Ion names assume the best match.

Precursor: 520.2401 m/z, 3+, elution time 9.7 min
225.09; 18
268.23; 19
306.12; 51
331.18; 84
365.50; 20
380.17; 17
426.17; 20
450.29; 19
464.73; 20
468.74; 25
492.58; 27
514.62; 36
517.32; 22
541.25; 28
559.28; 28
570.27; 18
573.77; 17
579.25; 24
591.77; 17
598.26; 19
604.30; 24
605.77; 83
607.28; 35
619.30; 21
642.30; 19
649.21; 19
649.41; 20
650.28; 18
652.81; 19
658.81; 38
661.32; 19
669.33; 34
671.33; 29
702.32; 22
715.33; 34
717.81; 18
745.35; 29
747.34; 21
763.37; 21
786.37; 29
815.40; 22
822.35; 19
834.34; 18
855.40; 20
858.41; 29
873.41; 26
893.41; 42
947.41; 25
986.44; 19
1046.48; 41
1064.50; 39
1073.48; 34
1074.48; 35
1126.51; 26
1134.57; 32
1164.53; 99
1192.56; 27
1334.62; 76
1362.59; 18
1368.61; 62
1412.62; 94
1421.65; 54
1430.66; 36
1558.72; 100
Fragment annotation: no ion series assigned
Best candidate: no peptide assigned
Measured neutral mass: 1557.698 Da

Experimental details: The biological material was derived from Homo sapiens. Sample conditions: material: esophageal biopsy. Proteins were proteolysed with trypsin. Instrument of acquisition: timsTOF Pro 2.